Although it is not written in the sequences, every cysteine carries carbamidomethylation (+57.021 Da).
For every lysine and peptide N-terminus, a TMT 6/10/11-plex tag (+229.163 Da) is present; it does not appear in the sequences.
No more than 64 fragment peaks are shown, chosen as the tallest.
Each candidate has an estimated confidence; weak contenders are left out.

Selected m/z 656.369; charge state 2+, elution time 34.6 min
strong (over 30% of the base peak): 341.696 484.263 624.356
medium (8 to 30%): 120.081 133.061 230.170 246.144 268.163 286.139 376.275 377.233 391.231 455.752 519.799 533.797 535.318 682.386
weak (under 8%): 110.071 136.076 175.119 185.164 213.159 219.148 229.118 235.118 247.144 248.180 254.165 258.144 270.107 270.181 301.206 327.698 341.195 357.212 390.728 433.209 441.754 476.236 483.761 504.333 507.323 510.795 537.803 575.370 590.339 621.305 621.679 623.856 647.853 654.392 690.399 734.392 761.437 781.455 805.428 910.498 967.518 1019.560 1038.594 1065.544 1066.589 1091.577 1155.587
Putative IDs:
1) APHFVEGVIN	99%
Modifications: only the fixed ones | Formula: C58[13C]4H95N14[15N]O16 | Calculated mass: 1310.7186 Da | Share of listed intensity explained: 58% | Bonds covered: 8 of 9 | Protein match: Chemotaxis protein CheW (DQK91_06720, A0A6P1ZIQ1) | Location: 48-57 | Precursor neutral mass: 1310.723 Da | Order taken from the database: P2-H3
Assigned peaks: 110.07: imm. H | 120.08: imm. F | 133.06: y(1) | 185.16: internal VI-CO | 213.16: internal VI | 219.15: internal FV-CO | 229.12: y(2)-NH3 | 230.17: tag ion | 235.12: internal PH | 246.14: y(2) | 247.14: internal FV | 270.18: internal GVI | 286.14: internal VEG | 301.21: b(1) | 391.23: b(5)++ | 433.21: internal FVEG | 455.75: b(6)++ | 484.26: b(7)++ | 507.32: a(3) | 533.80: b(8)++ | 535.32: b(3) | 590.34: b(9)++ | 647.85: prec-NH3++ | 654.39: a(4) | 682.39: b(4) | 781.46: b(5) | 910.50: b(6) | 967.52: b(7) | 1038.59: a(8) | 1066.59: b(8)

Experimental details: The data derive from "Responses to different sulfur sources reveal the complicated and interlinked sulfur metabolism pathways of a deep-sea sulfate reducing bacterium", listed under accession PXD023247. Species sampled: Oceanidesulfovibrio marinus. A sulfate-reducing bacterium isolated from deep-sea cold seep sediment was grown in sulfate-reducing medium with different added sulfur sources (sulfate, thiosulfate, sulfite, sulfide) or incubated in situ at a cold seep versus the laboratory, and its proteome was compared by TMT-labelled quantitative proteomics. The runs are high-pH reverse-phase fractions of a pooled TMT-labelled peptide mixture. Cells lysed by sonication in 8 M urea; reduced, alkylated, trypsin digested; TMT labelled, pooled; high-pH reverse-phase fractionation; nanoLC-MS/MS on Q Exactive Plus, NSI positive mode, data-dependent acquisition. Sample details: run type: fraction series; strain: CS1; material: cells. The digesting enzyme was trypsin. Peptides were fragmented with HCD and the spectra were recorded on Q Exactive Plus.